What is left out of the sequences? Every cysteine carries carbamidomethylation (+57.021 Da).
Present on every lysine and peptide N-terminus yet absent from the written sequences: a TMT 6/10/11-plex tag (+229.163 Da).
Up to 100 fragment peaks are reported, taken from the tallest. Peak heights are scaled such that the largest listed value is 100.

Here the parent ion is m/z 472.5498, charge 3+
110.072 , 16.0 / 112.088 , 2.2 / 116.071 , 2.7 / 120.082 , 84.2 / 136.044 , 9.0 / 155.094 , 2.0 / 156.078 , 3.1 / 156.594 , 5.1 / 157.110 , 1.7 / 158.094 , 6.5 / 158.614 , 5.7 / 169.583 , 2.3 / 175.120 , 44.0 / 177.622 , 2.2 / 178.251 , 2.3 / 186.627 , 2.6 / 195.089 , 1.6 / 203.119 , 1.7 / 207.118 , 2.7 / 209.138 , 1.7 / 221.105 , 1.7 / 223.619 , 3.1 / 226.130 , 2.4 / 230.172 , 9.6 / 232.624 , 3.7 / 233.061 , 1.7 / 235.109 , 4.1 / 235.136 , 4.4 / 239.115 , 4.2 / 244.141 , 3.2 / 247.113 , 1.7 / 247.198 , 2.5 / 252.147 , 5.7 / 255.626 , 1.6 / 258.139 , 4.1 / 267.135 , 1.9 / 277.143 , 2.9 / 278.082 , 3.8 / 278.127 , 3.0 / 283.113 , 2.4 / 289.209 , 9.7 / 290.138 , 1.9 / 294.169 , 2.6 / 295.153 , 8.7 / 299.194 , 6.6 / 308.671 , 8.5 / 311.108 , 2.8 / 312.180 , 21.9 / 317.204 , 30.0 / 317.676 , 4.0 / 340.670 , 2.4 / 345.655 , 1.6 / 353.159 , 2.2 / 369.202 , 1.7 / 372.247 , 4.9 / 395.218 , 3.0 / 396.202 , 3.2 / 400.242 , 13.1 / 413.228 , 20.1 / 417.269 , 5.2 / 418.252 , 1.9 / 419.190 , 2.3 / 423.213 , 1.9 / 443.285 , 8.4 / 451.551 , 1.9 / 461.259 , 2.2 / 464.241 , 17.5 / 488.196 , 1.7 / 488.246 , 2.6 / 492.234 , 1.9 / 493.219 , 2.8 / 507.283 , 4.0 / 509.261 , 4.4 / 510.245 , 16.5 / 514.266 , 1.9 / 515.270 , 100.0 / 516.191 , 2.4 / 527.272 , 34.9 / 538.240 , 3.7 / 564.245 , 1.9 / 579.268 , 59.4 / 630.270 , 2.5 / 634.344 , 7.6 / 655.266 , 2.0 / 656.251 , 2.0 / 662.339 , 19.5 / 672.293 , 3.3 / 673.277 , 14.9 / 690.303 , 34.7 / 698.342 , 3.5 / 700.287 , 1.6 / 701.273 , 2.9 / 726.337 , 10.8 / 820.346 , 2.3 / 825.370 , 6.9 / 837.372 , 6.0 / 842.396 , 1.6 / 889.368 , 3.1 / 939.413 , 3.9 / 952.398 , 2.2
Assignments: b3-CH4SO 515.27, imm(F) 120.08, b3 579.27, y1 175.12, y4 527.27, y5 690.30, b1 317.20, y2 312.18, y3 413.23, b4-CH4SO 662.34, b2 464.24, y4-NH3 510.25, imm(H) 110.07, y5-NH3 673.28, b2-CH4SO 400.24, b4 726.34, a1 289.21, intact tag 230.17, y2-NH3 295.15, b5-CH4SO 825.37, y1-NH3 158.09, y6 837.37, y2 2+ 156.59, y4-H2O 509.26, int. TH 239.12, b6-CH4SO 939.41, int. M(+31.99)N 278.08, a4 698.34, y5-H2O 672.29, y3-NH3 396.20, b5 889.37, y3-H2O 395.22, int. FM(+31.99) 311.11, y3 2+ 207.12, y2-H2O 294.17, int. FM(+31.99)-CO 283.11, int. M(+31.99)NTH 516.19, y6-NH3 820.35, y6 2+ 419.19, imm(R-NH3) 112.09, int. NTH 353.16, y7 952.40, int. TH-H2O 221.11, y1-H2O 157.11, y5 2+ 345.66, y4-NH3 2+ 255.63
Possible sequences:
#1 SM(+15.99)DFM(+31.99)NTHR (high)
Elemental formula: C54[13C]4H91N16[15N]O20S2 | Monoisotopic mass: 1414.6172 Da | Explained intensity: 79% | Bonds covered: 8 of 8 | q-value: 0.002 | Protein: Peptidase M29 aminopeptidase II (Dhaf_2902, B8FYK2) | Taxon: Desulfitobacterium hafniense

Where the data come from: The sample material stems from Desulfitobacterium hafniense DCB-2. The peptides come from proteins digested with trypsin. Mass spectrometer Orbitrap Fusion Lumos, fragmentation HCD.